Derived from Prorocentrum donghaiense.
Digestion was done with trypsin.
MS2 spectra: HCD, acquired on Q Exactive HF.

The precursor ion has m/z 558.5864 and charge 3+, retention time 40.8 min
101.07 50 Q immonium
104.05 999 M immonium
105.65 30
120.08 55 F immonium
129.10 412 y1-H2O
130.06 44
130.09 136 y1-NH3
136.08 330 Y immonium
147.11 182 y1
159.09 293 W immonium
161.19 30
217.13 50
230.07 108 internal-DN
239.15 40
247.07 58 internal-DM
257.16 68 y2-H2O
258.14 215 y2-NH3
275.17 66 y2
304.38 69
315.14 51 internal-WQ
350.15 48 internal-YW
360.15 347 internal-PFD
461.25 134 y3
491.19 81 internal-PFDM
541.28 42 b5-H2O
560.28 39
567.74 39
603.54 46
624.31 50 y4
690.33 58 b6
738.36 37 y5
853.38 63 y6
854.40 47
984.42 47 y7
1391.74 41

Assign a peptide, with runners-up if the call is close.
1. KAPFDMMDNYWQK (99%)